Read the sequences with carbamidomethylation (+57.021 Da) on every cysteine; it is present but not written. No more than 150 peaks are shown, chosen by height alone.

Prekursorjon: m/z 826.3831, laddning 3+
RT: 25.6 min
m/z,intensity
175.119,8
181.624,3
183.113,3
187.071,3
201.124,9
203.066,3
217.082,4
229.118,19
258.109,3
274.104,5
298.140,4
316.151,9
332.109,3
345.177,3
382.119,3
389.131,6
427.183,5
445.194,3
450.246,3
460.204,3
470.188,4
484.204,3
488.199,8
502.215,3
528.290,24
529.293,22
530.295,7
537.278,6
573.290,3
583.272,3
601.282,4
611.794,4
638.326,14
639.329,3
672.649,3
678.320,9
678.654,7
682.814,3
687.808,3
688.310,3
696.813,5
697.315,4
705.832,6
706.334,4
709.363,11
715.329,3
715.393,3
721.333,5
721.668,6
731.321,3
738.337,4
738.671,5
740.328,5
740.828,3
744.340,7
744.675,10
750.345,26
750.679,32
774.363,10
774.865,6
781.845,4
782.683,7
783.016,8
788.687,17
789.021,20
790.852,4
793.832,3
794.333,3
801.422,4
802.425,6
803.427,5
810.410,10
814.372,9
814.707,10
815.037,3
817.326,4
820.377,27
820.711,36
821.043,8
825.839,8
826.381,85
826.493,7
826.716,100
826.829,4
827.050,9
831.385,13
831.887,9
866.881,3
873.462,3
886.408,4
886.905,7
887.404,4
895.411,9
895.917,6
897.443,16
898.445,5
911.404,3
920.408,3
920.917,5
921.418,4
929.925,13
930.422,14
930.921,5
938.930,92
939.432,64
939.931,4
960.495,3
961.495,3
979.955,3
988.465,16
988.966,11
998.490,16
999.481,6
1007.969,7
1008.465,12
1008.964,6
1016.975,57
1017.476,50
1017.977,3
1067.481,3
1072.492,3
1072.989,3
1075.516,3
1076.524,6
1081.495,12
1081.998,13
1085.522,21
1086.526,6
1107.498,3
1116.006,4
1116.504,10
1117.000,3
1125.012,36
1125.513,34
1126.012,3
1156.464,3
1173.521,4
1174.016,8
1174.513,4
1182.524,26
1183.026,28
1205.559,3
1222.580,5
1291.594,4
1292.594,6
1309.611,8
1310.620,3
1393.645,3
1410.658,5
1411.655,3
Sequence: IDSEGVSQNHTSHSTSTATSGFAR
Probability: 99%
Close rivals: n/a
Calculated monoisotopic mass: 2476.1215 Da; Precursor error: +2.4 ppm; Bond coverage: 22 of 23; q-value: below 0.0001; Measured neutral mass: 2476.127 Da
Fragment annotation:
y1: 175.119
int EG: 187.071
a2: 201.124
int DS: 203.066
int SE: 217.082
b2: 229.118
int SEG: 274.104
b3-H2O: 298.140
b3: 316.151
int DSE: 332.109
int DSEG: 389.131
b4-H2O: 427.183
b4: 445.194
y4: 450.246
b5-H2O: 484.204
b5: 502.215
y5: 537.278
a6: 573.290
b6-H2O: 583.272
b6: 601.282
y12++: 611.794
y6: 638.326
y6 iso1: 639.329
b13-H2O++: 687.808
b7: 688.310
b13++: 696.813
b13++ iso1: 697.315
y14++: 705.832
y14++ iso1: 706.334
y7: 709.363
y21+++: 721.333
y21+++ iso1: 721.668
b14-H2O++: 731.321
b14++: 740.328
b14++ iso1: 740.828
y22+++: 750.345
y22+++ iso1: 750.679
y15++: 774.363
y15++ iso1: 774.865
b15-H2O++: 781.845
y23+++: 788.687
y23+++ iso1: 789.021
b15++: 790.852
y8: 810.410
parent-H2O+++: 820.377
parent-H2O+++ iso1: 820.711
parent-H2O+++ iso2: 821.043
parent+++: 826.381
parent+++ iso1: 826.716
parent+++ iso2: 827.050
y16++: 831.385
y16++ iso1: 831.887
y17-H2O++: 886.408
y17-NH3++: 886.905
y17-NH3++ iso1: 887.404
y17++: 895.411
y17++ iso1: 895.917
y9: 897.443
y9 iso1: 898.445
b18-H2O++: 911.404
b18++: 920.408
b18++ iso1: 920.917
b18++ iso2: 921.418
y18-H2O++: 929.925
y18-H2O++ iso1: 930.422
y18-H2O++ iso2: 930.921
y18++: 938.930
y18++ iso1: 939.432
y18++ iso2: 939.931
y19-NH3++: 979.955
y19++: 988.465
y19++ iso1: 988.966
y10: 998.490
y20-H2O++: 1007.969
y20-NH3++: 1008.465
y20-NH3++ iso1: 1008.964
y20++: 1016.975
y20++ iso1: 1017.476
y20++ iso2: 1017.977
b10: 1067.481
y21-H2O++: 1072.492
y21-H2O++ iso1: 1072.989
y21++: 1081.495
y21++ iso1: 1081.998
y11: 1085.522
y11 iso1: 1086.526
b22-H2O++: 1107.498
y22-H2O++: 1116.006
b22++: 1116.504
b22++ iso1: 1117.000
y22++: 1125.012
y22++ iso1: 1125.513
y22++ iso2: 1126.012
y23-H2O++: 1173.521
y23-NH3++: 1174.016
y23-NH3++ iso1: 1174.513
y23++: 1182.524
y23++ iso1: 1183.026
y12-NH3: 1205.559
y12: 1222.580
y13-H2O: 1291.594
y13-NH3: 1292.594
y13: 1309.611
y13 iso1: 1310.620
y14-NH3: 1393.645
y14: 1410.658
y14 iso1: 1411.655

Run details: The sample originates from Cricetulus griseus. The sample: strain: CHO-K1GS (non-antibody producing); material: cell pellet; medium: CD FortiCHO with 4 mM L-glutamine; treatment: cycloheximide before harvest; dose: 100 µg/ml for 5 min; time: 96 h (exponential phase). Proteins were cut into peptides with trypsin. Fragmentation by HCD; spectra measured on Orbitrap Eclipse.